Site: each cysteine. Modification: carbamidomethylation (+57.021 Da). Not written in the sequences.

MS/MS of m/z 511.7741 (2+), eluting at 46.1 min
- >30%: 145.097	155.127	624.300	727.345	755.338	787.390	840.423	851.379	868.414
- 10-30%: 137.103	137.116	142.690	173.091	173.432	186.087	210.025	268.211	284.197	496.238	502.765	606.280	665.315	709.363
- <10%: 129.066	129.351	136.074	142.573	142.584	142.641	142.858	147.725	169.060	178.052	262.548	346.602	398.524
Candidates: {"R(+10.01)AEEQMLK(+8.01)": "98%"}
Mods: a heavy SILAC label on R1 and a heavy SILAC label on K8
Precursor mass error: -0.9 ppm
Backbone bonds with an ion: 4 of 7
Protein's organism: Homo sapiens
Order not fixed by the main ion series: R1-E4
Assigned peaks: 155.127 -> y1; 268.211 -> y2; 496.238 -> b4; 624.300 -> b5; 755.338 -> b6; 868.414 -> b7; 137.116 -> y1-H2O; 727.345 -> a6; 840.423 -> a7; 502.765 -> prec-H2O^2+

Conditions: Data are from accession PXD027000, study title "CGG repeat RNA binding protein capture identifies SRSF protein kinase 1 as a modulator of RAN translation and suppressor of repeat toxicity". Source species: Homo sapiens. Sample conditions: strain: HEK293T; material: cells; extract: FLAG pull-down of PP7-tagged RNA. The sample was digested using trypsin. How were the spectra acquired? On Orbitrap Fusion, using HCD.